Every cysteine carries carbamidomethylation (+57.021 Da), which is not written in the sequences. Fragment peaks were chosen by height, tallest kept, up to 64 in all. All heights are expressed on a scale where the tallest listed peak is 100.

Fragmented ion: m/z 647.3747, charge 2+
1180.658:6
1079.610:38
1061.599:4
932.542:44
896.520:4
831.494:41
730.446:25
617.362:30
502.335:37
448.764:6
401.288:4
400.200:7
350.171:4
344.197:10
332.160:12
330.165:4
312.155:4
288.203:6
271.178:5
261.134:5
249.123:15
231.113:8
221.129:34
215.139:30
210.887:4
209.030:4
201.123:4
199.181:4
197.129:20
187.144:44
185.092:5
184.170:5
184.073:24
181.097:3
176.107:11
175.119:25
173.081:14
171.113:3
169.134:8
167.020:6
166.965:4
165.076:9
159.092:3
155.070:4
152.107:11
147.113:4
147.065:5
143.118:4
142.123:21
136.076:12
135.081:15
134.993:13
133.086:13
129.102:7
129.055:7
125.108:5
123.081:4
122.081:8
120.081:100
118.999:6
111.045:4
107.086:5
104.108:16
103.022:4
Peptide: LTFTTLDTIIR (prob. 99%)
PTMs: none
Calculated mass: 1292.7340 Da
Explained intensity: 65%
Backbone bonds with an ion: 10 of 10
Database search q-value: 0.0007
Measured neutral mass: 1292.735 Da
Residues whose order the peaks leave open: none
Assignments: {"120.08": "Imm-F", "175.12": "y1", "187.14": "a2", "197.13": "b2-H2O", "215.14": "b2", "221.13": "TF-CO internal", "231.11": "TF-H2O internal", "249.12": "TF internal", "271.18": "y2-NH3", "288.20": "y2", "312.16": "TLD-H2O internal", "330.17": "TLD internal", "332.16": "TFT-H2O internal", "344.20": "b3-H2O", "350.17": "TFT internal", "401.29": "y3", "502.34": "y4", "617.36": "y5", "730.45": "y6", "831.49": "y7", "932.54": "y8", "1061.60": "y9-H2O", "1079.61": "y9", "1180.66": "y10"}

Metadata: The sample material stems from Macrostomum lignano. Experimental condition: strain: DV1. The enzyme used for digestion was trypsin. Run on Q Exactive, fragmented with HCD.